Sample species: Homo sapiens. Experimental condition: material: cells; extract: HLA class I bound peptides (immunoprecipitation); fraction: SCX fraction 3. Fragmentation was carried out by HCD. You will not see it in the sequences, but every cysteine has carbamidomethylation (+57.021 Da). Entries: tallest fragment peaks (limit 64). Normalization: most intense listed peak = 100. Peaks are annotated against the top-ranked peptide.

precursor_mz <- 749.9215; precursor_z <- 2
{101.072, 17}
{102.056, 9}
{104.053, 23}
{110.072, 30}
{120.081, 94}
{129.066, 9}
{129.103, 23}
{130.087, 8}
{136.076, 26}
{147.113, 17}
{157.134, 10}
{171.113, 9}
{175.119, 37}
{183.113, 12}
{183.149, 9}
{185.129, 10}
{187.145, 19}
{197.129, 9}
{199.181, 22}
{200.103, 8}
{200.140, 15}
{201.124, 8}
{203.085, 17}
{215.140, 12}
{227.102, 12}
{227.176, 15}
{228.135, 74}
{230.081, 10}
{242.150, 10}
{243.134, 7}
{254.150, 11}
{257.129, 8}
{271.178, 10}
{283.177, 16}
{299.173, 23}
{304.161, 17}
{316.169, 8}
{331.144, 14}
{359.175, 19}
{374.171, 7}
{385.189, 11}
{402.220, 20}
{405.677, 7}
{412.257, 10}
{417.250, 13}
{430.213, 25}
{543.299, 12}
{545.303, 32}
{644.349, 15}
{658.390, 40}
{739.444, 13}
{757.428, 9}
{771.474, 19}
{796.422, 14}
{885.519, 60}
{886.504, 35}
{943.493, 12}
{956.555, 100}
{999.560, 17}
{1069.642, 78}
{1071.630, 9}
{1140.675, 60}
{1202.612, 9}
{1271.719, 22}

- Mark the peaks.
  175.12 y1 +R, 304.16 y2 +Q[+0.9840], 417.25 y3 +I, 545.30 y4 +Q, 658.39 y5 +L, 771.47 y6 +L, 885.52 y7 +N, 956.56 y8 +A, 1069.64 y9 +L, 1140.68 y10 +A, 1271.72 y11 +M, 129.07 b2 +AG, 228.14 b3 +V, 359.18 b4 +M, 430.21 b5 +A, 543.30 b6 +L, 101.07 a2, 200.14 a3, 402.22 a5, 157.13 internal-AL-CO, 185.13 internal-AL, 199.18 internal-LL-CO, 203.09 internal-MA, 215.14 internal-IQ[+0.9840]-CO, 227.18 internal-LL, 242.15 internal-LQ, 243.13 internal-IQ[+0.9840], 299.17 internal-LAN, 316.17 internal-MAL, 412.26 internal-LANL, 104.05 imm. M

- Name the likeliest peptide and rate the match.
  1) AGVMALANLLQIQ[+0.9840]R (99%)